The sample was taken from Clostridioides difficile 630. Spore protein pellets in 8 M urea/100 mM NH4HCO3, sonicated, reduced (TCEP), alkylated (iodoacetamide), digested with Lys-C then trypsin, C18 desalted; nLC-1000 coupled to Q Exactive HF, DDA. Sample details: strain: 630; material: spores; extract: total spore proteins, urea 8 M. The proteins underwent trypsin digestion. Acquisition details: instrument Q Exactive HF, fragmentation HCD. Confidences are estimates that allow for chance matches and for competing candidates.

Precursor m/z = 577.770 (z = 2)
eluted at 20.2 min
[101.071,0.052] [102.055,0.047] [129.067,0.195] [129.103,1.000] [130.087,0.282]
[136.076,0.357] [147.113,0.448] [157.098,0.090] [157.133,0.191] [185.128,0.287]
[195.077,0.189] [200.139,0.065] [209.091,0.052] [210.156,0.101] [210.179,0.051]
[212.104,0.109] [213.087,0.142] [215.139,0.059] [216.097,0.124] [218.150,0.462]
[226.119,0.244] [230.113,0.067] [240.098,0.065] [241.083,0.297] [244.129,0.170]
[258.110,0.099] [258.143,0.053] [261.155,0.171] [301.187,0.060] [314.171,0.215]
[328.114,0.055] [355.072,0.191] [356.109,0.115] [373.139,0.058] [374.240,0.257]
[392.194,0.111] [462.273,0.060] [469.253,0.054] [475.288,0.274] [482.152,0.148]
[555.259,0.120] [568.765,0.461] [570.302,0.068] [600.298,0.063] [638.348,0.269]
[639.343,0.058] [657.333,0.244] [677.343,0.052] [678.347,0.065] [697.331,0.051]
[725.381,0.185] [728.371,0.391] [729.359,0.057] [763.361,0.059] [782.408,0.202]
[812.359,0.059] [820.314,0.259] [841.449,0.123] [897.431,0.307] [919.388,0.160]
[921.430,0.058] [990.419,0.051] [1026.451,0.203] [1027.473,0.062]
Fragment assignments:
147.113: y1
218.150: y2
374.240: y4
475.288: y5
638.348: y6
725.381: y7
782.408: y8
897.431: y9
258.110: b2
373.139: b3
129.103: y1-H2O
130.087: y1-NH3
200.139: y2-H2O
240.098: b2-H2O
241.083: b2-NH3
356.109: b3-NH3
820.314: b8-H2O
919.388: b9-H2O
990.419: b10-H2O
101.071: a1
230.113: a2
568.765: parent-H2O 2+
157.098: internal GV
258.143: internal TGV
102.055: Imm-E
136.076: Imm-Y
Sequence: QEDGSYTGVAK (confident)
Calculated mass: 1153.5251 Da; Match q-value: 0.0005; From protein: DNA-(apurinic or apyrimidinic site) lyase (CD630_01910, Q18CT2)